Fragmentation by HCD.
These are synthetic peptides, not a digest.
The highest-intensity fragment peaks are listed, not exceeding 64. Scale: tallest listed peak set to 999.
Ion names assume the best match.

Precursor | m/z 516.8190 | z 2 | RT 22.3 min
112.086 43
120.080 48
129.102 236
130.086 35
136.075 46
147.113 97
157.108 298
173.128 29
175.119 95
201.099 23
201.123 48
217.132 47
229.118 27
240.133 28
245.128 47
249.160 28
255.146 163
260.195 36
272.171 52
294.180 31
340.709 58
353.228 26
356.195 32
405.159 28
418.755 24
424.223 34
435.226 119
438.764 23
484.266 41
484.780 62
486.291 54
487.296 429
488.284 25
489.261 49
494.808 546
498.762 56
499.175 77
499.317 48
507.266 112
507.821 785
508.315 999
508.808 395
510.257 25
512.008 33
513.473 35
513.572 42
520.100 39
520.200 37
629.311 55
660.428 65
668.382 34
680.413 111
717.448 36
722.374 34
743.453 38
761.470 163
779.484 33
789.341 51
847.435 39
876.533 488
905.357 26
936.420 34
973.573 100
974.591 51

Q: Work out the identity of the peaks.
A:
175.119  y_1+
272.171  y_2+
680.413  y_6+
340.709  y_6++
779.484  y_7+
876.533  y_8+
438.764  y_8++
353.228  b_3+
660.428  b_6+
761.470  b_7+
157.108  y_1-H2O+
255.146  y_2-NH3+
356.195  y_3-NH3+
217.132  b_4-NH3++
743.453  b_7-H2O+
507.821  prec-H2O++
508.315  prec-NH3++
294.180  PVP internal
112.086  immonium R-NH3

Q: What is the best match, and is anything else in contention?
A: RPVPPLTPR
Confidence: 99%